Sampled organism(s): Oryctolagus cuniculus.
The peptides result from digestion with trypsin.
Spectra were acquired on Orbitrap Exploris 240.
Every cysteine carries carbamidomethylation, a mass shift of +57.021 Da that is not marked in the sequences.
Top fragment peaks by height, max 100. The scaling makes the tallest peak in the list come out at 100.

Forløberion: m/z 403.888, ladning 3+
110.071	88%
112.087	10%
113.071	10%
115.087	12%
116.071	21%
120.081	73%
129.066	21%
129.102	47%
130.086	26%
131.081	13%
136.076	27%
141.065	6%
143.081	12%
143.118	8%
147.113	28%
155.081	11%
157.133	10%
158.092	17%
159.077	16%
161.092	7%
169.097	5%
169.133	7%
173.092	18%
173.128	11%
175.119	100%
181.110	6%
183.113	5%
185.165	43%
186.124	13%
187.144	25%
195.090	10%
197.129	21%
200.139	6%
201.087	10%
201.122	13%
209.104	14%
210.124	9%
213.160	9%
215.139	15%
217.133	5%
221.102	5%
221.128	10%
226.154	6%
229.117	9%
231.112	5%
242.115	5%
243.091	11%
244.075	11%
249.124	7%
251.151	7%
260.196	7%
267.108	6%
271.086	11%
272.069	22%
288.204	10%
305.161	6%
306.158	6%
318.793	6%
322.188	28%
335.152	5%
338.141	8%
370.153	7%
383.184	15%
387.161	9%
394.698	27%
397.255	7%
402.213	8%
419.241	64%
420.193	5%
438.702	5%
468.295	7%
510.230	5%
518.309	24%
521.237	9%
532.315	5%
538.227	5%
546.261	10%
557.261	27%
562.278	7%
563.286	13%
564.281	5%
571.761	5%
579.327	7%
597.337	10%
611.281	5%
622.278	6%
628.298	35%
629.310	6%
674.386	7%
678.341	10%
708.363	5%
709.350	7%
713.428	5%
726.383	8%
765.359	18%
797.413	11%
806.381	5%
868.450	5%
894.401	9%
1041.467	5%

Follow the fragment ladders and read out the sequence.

From precursor m/z 403.888 and charge 3+, the neutral mass comes to 1208.642 Da.

y series from the C-terminal end, starting value H2O + H+ (19.018):
y1 147.113: +128.095 = K
y2 260.196: +113.083 = L/I
y3 397.255: +137.059 = H
y4 468.295: +71.040 = A
y5 597.337: +129.042 = E
y6 726.383: +129.046 = E
y7 797.413: +71.030 = A
y8 868.450: +71.037 = A
From the last y ion to the whole peptide (MH+): 341.20 = a stretch of undetermined residues

Reading, N- to C-terminus: [341.20]AAEEAHLK (unresolved stretches are given as masses). Mass does not tell L from I, so L stands for either.

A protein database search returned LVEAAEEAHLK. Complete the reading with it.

Gap 341.20 -> LVE (341.195)
The whole peptide comes to 1208.640 Da, against 1208.642 measured.

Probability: 0.99
Fragment annotation: 147.113 y1+, 260.196 y2+, 397.255 y3+, 468.295 y4+, 597.337 y5+, 726.383 y6+, 797.413 y7+, 868.450 y8+, 213.160 b2+, 129.102 y1-H2O+, 130.086 y1-NH3+, 579.327 y5-H2O+, 708.363 y6-H2O+, 709.350 y6-NH3+, 185.165 a2+, 110.071 imm. H
Another precursor seems to contribute: TGTITTFEHAHNMR (4+, m/z 404.70): 159.077 b2+, 175.119 y1+, 306.158 y2+, 557.261 y4+, 628.298 y5+, 765.359 y6+, 894.401 y7+, 1041.467 y8+